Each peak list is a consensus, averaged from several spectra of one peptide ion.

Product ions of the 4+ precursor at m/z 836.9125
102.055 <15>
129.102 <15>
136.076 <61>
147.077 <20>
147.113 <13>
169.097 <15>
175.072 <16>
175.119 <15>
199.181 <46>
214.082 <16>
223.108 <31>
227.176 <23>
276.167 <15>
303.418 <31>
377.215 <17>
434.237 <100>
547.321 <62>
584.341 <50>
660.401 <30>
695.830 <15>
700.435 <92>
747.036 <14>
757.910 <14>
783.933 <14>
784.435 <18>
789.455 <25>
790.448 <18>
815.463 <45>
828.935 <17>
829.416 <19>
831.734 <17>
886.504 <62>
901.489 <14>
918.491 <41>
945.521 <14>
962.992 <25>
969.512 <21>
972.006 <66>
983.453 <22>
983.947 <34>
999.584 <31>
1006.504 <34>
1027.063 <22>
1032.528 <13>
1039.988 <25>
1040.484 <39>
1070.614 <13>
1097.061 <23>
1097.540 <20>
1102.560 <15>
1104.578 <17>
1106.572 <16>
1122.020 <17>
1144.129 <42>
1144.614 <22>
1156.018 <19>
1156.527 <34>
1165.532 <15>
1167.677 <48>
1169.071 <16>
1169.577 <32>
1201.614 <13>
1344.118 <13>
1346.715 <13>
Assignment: SYEFTHINGKNLTETDNLYSVEELIGTTR (90%)
PTMs: none
Bond coverage: 8 of 28
Stretches of unproven order: S1-V21
Annotation:
immonium E	102.06
immonium Y	136.08
y1	175.12
a2	223.11
y2	276.17
y3	377.22
y4	434.24
y5	547.32
y6	660.40
y7	789.46
y7 13C	790.45
y8	918.49

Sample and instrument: The biological material was derived from Escherichia coli. These are HCD spectra.